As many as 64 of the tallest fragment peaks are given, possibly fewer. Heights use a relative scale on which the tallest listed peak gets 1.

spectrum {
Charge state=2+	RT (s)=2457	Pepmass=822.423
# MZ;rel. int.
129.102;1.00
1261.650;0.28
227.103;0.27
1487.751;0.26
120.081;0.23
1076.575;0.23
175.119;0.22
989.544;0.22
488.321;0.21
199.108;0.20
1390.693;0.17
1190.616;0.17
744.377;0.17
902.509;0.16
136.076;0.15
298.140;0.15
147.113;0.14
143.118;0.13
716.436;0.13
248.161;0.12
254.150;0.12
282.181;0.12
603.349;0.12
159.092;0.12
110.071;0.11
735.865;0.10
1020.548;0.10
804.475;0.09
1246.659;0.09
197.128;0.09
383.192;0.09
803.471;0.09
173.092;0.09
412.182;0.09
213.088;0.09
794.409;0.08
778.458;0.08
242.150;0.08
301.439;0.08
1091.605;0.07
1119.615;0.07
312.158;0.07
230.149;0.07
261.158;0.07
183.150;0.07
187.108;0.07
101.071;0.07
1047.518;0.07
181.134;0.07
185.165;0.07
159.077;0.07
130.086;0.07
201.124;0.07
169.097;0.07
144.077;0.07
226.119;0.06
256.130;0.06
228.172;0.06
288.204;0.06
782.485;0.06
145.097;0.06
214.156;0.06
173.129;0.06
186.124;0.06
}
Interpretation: [+57.0215]-VPEANSSWLDTVIR
Confidence: moderate
Peaks accounted for: a1+ = 129.102, y11+ = 1261.650, int PE = 227.103, y13+ = 1487.751, y9+ = 1076.575, y1+ = 175.119, y8+ = 989.544, y4+ = 488.321, int PE-CO = 199.108, y12+ = 1390.693, y10+ = 1190.616, y13++ = 744.377, y7+ = 902.509, int PEA = 298.140, y6+ = 716.436, b2+ = 254.150, y5+ = 603.349, W immonium = 159.092, y13-NH3++ = 735.865, b3+ = 383.192, int PEAN = 412.182, int TV = 201.124, y2+ = 288.204, int TV-CO = 173.129

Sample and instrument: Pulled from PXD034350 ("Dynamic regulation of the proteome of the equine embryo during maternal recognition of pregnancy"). Sample origin: Equus caballus. The enzyme used for digestion was trypsin. The measurements used Q Exactive HF as the mass spectrometer and HCD for fragmentation.